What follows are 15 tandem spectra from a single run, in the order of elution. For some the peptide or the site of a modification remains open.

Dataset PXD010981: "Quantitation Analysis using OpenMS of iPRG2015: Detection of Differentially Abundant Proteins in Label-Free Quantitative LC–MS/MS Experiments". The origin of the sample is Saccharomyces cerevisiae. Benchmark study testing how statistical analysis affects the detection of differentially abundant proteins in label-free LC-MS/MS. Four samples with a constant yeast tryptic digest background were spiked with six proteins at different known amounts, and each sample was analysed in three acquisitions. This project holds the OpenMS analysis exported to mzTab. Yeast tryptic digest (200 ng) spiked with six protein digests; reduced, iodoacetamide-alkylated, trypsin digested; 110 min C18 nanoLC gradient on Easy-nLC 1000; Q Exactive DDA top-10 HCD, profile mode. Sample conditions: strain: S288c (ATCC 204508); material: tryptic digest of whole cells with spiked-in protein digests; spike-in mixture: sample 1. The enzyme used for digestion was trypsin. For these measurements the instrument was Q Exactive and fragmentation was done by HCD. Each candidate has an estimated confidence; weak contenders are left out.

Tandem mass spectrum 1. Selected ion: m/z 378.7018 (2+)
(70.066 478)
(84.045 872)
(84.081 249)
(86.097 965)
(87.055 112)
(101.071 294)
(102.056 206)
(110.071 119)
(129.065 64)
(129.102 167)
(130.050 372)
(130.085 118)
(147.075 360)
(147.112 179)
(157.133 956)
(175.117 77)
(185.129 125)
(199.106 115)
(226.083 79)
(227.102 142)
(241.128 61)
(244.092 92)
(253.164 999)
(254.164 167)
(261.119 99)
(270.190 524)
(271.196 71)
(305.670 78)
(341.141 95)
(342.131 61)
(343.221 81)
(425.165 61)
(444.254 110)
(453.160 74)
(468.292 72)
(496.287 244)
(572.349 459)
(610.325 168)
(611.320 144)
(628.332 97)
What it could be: unknown
Measured neutral mass: 755.389 Da

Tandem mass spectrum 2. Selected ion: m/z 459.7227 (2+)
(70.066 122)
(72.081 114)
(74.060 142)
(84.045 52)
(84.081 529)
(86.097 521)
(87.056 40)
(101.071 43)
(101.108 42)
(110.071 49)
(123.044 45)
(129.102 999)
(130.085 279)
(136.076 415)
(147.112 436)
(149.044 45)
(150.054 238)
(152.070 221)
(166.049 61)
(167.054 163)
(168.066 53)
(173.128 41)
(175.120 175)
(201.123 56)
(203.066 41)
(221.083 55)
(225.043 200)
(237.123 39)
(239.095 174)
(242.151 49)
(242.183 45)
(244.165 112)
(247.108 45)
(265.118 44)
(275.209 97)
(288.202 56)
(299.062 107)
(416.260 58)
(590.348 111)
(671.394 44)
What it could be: unassigned
Measured neutral mass: 917.431 Da

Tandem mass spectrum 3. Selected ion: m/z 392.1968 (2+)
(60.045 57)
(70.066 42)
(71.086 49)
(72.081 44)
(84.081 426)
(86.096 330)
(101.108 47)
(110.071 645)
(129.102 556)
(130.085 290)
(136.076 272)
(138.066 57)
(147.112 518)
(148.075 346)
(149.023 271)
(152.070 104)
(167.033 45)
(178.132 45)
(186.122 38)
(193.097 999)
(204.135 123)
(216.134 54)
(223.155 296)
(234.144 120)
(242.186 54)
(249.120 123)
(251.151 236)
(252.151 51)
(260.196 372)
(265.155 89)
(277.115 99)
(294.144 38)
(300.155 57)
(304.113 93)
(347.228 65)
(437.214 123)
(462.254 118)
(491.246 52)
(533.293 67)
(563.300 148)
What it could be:
1. SFSDSIK | 75%
Measured neutral mass: 782.379 Da
Peak assignments: 60.045 = a1; 84.081 = immonium K-NH3; 86.096 = immonium L/I; 101.108 = immonium K; 129.102 = y1-H2O; 130.085 = y1-NH3; 147.112 = y1; 242.186 = y2-H2O; 260.196 = y2; 294.144 = a3; 347.228 = y3; 462.254 = y4

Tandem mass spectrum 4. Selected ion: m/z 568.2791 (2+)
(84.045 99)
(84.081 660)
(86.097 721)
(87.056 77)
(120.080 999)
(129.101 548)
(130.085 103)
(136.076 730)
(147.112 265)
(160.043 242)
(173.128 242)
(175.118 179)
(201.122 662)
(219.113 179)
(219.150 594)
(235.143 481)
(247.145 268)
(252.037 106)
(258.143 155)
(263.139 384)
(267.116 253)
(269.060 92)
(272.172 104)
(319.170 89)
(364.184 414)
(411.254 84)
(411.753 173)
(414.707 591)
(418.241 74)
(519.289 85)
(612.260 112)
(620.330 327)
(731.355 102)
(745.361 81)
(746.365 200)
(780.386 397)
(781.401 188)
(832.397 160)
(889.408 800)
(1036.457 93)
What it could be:
1. VFGSGNNSTPR | 80%
Measured neutral mass: 1134.544 Da
Peak assignments: 87.056 = immonium N; 120.080 = immonium F; 175.118 = y1; 219.150 = a2; 247.145 = b2; 272.172 = y2; 364.184 = y7-H2O++; 745.361 = y7; 832.397 = y8; 889.408 = y9

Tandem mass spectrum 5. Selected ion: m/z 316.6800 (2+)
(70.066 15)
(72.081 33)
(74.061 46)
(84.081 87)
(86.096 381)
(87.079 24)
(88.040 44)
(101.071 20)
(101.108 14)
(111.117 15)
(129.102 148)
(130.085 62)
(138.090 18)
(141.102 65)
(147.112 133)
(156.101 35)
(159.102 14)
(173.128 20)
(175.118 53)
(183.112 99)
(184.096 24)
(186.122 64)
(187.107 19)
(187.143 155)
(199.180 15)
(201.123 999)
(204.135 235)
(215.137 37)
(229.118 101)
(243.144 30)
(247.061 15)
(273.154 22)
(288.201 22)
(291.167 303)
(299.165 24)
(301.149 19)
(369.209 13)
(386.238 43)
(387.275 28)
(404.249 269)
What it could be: not identified
Measured neutral mass: 631.345 Da

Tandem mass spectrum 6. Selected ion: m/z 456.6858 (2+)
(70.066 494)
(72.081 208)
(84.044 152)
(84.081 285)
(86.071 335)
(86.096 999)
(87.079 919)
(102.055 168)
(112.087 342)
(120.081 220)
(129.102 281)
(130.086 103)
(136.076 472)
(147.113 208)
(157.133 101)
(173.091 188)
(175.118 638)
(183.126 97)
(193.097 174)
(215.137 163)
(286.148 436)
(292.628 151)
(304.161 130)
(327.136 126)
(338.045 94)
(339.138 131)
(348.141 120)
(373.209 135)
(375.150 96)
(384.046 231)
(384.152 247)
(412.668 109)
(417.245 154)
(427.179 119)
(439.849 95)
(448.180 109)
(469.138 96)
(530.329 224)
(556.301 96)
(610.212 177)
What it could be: unidentified
Measured neutral mass: 911.357 Da

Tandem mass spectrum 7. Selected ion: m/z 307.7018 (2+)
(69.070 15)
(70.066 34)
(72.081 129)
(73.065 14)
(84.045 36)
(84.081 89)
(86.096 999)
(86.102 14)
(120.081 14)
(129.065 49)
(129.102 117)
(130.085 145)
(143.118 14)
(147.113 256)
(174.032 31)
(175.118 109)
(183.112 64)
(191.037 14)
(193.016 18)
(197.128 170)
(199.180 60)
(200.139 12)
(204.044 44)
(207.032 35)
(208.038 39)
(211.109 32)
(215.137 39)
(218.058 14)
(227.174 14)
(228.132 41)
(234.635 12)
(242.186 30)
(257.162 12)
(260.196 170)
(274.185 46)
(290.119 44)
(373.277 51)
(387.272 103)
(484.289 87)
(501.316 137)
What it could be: unidentified
Measured neutral mass: 613.389 Da

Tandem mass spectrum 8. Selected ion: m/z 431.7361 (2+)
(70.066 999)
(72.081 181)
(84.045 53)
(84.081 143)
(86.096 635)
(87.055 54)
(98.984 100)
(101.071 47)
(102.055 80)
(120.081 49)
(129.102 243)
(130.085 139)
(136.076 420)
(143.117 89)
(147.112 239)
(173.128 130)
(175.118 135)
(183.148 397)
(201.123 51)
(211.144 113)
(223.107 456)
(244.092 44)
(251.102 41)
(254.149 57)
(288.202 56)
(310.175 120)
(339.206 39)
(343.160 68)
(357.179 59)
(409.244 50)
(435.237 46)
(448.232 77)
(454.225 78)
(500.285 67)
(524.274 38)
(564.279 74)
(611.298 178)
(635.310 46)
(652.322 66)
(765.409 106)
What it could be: none found
Measured neutral mass: 861.458 Da

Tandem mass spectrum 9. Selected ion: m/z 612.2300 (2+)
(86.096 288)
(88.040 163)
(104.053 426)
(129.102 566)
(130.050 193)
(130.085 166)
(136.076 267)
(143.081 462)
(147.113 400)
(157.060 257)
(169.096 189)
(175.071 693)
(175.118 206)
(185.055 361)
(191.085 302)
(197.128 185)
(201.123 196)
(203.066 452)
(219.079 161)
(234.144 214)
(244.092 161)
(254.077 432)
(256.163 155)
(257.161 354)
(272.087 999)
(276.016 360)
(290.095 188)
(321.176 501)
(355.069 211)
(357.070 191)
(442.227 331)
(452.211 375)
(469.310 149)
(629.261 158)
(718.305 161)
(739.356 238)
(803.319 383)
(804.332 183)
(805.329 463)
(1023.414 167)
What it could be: none found
Measured neutral mass: 1222.445 Da

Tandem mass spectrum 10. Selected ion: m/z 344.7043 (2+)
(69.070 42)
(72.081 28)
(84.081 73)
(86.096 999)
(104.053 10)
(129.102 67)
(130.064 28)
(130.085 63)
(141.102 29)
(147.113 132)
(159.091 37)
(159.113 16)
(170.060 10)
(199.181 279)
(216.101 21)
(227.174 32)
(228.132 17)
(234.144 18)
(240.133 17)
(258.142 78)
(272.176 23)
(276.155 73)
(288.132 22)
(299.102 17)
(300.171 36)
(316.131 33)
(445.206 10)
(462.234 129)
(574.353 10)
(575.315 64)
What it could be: no peptide assigned
Measured neutral mass: 687.394 Da

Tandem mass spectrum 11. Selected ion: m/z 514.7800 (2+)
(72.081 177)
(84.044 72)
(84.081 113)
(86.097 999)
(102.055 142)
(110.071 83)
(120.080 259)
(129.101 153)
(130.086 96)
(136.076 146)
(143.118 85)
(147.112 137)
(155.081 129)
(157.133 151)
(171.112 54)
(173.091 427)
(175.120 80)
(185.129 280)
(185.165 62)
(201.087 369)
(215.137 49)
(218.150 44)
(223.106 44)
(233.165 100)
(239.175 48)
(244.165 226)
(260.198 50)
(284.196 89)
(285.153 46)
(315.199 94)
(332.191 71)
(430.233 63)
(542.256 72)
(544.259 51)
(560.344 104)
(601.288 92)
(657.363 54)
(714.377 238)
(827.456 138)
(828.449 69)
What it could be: no peptide assigned
Measured neutral mass: 1027.545 Da

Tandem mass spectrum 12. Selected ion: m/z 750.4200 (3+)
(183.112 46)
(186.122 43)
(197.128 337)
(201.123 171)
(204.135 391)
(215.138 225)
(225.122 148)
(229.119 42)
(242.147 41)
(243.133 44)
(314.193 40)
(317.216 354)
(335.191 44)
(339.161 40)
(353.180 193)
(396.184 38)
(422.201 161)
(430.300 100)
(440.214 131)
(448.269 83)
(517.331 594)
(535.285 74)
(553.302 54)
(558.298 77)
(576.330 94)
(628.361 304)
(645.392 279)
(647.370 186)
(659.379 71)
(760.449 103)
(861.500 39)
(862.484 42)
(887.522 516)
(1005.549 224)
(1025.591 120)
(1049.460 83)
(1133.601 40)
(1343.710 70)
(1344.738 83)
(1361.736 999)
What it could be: no peptide assigned
Measured neutral mass: 2248.238 Da

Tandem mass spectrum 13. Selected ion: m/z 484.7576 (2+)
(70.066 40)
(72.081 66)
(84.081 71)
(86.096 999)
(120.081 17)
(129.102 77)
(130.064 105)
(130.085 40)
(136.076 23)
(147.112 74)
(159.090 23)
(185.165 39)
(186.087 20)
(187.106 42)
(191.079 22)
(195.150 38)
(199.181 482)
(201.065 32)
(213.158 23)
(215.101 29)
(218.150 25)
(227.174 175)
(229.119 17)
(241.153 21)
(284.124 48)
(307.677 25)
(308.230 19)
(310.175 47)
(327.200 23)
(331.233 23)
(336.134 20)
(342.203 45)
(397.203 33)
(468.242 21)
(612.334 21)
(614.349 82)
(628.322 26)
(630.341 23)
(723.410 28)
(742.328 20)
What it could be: unassigned
Measured neutral mass: 967.501 Da

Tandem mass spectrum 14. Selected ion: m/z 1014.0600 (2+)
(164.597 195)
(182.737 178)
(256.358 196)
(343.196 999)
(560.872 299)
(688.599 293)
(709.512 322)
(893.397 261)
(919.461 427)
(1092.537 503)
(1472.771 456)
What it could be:
1. TIQLVGPLISSPDNLGFQK | 60%
Measured neutral mass: 2026.105 Da
Peak assignments: 343.196 = b3; 1092.537 = y10; 1472.771 = y14

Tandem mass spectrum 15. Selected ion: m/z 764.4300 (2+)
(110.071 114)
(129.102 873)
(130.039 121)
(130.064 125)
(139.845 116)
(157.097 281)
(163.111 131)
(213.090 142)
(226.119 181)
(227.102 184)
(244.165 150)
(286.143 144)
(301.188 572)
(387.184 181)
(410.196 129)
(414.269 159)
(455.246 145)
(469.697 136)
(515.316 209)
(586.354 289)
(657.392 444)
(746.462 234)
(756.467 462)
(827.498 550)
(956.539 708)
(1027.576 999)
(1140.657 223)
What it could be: no peptide assigned
Measured neutral mass: 1526.845 Da